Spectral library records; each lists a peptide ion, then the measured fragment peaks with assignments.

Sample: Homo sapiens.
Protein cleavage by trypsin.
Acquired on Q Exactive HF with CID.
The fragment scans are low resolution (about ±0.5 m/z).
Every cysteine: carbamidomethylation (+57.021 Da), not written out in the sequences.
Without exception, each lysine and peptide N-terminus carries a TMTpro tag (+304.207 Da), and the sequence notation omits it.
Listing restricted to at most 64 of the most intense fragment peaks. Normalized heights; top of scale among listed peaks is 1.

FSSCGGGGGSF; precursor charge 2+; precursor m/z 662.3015
235.1,0.017
253.2,0.045 "y2"
292.2,0.012
310.1,0.023 "y3"
349.2,0.022 "y4-H2O"
367.2,0.014 "y4"
406.2,0.011
424.2,0.039
451.3,0.021
452.2,0.132 "b1"
453.1,0.017 "b1 iso1"
479.3,0.019
481.3,0.035 "y6"
498.9,0.014
508.0,0.058
517.4,0.013
520.2,0.010
527.3,0.024
536.3,0.130
538.2,0.089 "y7"
539.3,0.086 "b2"
556.8,0.041
557.8,0.012
561.7,0.019
565.8,0.138
566.4,0.025
570.9,0.260
579.8,0.779
581.1,0.013
619.4,0.024
620.2,0.018
626.3,0.056 "b3"
627.2,0.015 "b3 iso1"
630.3,0.016
635.5,0.017
639.7,0.013
644.4,0.201
645.3,0.031
653.4,1.000 "precursor-H2O^2+"
654.7,0.019
698.2,0.057 "y8"
705.4,0.014
707.2,0.021
785.3,0.048 "y9"
786.3,0.120 "b4"
787.4,0.020 "b4 iso1"
807.5,0.014
812.4,0.012
843.4,0.051 "b5"
854.3,0.012
872.3,0.109 "y10"
873.3,0.018 "y10 iso1"
900.4,0.082 "b6"
901.3,0.016 "b6 iso1"
941.5,0.016
957.4,0.085 "b7"
958.4,0.013 "b7 iso1"
998.6,0.017
1014.4,0.105 "b8"
1015.5,0.021 "b8 iso1"
1071.5,0.121 "b9"
1072.4,0.018 "b9 iso1"
1140.5,0.013
1158.5,0.010
Estimated probability: 99%